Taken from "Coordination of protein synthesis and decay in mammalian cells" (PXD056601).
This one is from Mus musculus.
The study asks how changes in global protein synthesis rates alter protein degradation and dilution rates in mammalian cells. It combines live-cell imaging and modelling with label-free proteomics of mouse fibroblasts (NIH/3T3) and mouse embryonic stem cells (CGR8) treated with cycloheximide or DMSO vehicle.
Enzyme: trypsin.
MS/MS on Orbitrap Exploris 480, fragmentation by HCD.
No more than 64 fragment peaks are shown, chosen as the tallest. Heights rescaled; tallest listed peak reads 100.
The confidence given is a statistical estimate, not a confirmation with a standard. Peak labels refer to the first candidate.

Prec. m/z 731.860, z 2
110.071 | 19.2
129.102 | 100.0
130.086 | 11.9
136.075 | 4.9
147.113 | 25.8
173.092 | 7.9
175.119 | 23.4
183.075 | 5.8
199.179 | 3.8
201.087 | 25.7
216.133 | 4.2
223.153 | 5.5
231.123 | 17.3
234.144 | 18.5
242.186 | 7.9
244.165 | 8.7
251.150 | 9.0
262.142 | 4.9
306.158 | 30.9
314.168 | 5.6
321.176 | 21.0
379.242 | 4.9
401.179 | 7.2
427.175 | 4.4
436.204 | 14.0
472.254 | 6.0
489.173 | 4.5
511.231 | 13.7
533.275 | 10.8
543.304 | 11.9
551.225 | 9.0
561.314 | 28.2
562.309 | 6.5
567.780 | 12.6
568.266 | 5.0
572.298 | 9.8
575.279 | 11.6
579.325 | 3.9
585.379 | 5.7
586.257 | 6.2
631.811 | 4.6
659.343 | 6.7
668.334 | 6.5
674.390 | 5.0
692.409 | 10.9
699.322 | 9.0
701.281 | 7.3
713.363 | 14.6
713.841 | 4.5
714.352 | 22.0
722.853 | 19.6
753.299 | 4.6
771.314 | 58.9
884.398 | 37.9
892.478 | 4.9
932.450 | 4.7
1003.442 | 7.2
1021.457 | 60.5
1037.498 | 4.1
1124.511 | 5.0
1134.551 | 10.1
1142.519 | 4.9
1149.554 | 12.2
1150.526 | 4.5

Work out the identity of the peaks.
mz,ion
110.07,H immonium
129.10,y1-H2O
130.09,y1-NH3
136.08,Y immonium
147.11,y1
173.09,a2
183.08,b2-H2O
201.09,b2
216.13,y2-H2O
223.15,int. HI-CO
234.14,y2
242.19,int. IK
251.15,int. HI
314.17,b3
321.18,y3
379.24,int. IKH
436.20,y4
511.23,y9^2+
551.23,y5
561.31,b5-H2O
575.28,y10^2+
579.33,b5
674.39,b6-H2O
692.41,b6
722.85,parent-H2O^2+
753.30,y7-H2O
771.31,y7
884.40,y8
1003.44,y9-H2O
1021.46,y9
1149.55,y10

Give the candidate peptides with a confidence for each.
EAIKHIGYDDSSK
P(correct): 0.99

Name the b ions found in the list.
b2, b3, b5 and b6.